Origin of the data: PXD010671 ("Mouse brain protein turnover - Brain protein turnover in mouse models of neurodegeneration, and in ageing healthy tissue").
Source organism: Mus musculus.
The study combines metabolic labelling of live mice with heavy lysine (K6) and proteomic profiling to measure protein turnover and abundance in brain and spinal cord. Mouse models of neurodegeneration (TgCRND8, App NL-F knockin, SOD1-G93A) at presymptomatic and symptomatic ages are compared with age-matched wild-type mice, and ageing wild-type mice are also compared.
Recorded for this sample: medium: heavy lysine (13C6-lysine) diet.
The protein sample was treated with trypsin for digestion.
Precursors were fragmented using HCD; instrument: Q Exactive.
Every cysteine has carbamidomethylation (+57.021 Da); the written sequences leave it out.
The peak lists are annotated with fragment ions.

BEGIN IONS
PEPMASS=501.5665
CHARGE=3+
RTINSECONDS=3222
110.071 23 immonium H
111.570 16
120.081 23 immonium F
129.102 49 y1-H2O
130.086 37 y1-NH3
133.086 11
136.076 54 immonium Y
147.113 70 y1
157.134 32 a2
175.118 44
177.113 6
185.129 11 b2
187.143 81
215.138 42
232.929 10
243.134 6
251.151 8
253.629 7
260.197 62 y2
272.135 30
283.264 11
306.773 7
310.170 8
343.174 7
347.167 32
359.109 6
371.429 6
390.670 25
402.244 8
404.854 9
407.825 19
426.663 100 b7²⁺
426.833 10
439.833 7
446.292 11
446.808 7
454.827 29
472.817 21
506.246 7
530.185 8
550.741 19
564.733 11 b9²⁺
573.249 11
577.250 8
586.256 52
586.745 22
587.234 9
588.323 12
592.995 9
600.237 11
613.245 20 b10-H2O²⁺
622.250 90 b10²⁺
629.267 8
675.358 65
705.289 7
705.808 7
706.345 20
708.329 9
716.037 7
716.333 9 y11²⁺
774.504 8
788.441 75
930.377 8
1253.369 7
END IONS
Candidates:
1) ALEHFTDLYDIK, carrying a potassium ion in place of a proton (+37.956 Da) at an undetermined site 90%